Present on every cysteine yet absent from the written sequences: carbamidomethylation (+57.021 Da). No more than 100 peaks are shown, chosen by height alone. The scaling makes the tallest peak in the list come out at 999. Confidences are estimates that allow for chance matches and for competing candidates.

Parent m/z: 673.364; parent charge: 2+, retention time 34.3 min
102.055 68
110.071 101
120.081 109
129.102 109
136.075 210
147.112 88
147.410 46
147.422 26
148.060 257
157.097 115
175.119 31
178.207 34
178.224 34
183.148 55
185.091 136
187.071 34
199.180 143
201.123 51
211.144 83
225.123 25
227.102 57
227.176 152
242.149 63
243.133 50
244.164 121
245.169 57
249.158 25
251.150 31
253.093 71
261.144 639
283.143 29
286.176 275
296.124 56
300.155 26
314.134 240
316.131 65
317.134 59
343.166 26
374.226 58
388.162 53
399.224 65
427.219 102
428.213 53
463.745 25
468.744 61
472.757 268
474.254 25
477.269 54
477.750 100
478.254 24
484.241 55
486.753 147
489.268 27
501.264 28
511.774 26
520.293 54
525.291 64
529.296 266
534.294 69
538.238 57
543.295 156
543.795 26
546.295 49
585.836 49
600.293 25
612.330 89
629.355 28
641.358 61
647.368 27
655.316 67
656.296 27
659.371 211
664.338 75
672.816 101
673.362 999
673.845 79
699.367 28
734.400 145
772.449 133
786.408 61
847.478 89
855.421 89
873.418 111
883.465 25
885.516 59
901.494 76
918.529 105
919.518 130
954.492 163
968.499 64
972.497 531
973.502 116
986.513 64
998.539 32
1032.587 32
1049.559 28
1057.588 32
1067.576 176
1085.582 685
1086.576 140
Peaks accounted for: 102.055 = imm(E); 148.060 = y1; 157.097 = a2; 185.091 = b2; 199.180 = int. LL-CO; 227.102 = int. PE; 227.176 = int. LL; 243.133 = y2-H2O; 261.144 = y2; 296.124 = b3-H2O; 300.155 = int. ELG; 314.134 = b3; 374.226 = y3; 399.224 = a4; 427.219 = b4; 428.213 = b9-H2O 2+; 477.750 = b10-H2O 2+; 478.254 = b10-H2O 2+ M+1; 484.241 = b5; 486.753 = b10 2+; 534.294 = b11-H2O 2+; 543.295 = b11 2+; 543.795 = b11 2+ M+1; 612.330 = b6; 629.355 = y6-H2O; 647.368 = y6; 673.362 = parent 2+; 699.367 = b7; 734.400 = y7; 786.408 = b8; 855.421 = b9-H2O; 873.418 = b9; 901.494 = y9-H2O; 919.518 = y9; 954.492 = b10-H2O; 972.497 = b10; 973.502 = b10 M+1; 1032.587 = y10; 1057.588 = a11; 1067.576 = b11-H2O; 1085.582 = b11; 1086.576 = b11 M+1
Call: SPELGKSSSVLLE
Probability: 0.99
Theoretical neutral mass: 1344.7137 Da; Intensity explained: 61%; Cleavages seen: 11 of 12; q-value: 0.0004; Neutral mass: 1344.713 Da

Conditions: Conditions of this sample: run type: standard; material: synthetic tryptic peptide pool. The instrument in this experiment was Orbitrap Fusion ETD; ions were fragmented by HCD. These are synthetic peptides, not a digest.